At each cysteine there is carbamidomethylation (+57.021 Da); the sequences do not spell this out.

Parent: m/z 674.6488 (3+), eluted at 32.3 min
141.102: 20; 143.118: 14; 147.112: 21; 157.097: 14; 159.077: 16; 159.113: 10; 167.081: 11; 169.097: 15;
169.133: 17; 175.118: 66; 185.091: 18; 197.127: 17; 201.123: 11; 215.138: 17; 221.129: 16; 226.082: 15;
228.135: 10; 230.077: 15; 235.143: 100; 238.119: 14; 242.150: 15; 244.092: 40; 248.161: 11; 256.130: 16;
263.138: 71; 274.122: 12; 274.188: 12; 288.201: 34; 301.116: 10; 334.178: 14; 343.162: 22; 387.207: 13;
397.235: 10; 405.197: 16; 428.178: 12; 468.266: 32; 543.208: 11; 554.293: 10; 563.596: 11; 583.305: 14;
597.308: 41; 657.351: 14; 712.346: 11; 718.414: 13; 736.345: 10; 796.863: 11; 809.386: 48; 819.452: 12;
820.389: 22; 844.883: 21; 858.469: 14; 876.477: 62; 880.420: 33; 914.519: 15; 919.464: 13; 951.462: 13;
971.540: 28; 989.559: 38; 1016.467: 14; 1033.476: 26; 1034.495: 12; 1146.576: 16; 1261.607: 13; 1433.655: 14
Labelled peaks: {"175.118": "y1", "274.188": "y2", "468.266": "y4", "597.308": "y5", "809.386": "y7", "405.197": "y7++", "880.420": "y8", "1033.476": "y9", "844.883": "y16++", "263.138": "b2", "334.178": "b3", "235.143": "a2", "141.102": "int AP-CO", "157.097": "int PS-CO", "159.077": "int SA", "167.081": "int PS-H2O", "169.097": "int AP", "185.091": "int PS", "238.119": "int APS-H2O", "244.092": "int AGD", "256.130": "int APS", "428.178": "int PSAGD"}
Suggested sequence: VYAPSAGDDLH[+15.9949]APDEGHVR 75%

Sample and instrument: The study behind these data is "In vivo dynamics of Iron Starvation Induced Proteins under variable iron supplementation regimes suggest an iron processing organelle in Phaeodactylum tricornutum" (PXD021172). Sampled organism(s): Phaeodactylum tricornutum. Sample conditions: material: cells. The protease here was trypsin. The mass spectrometer used for acquisition was Q Exactive Plus.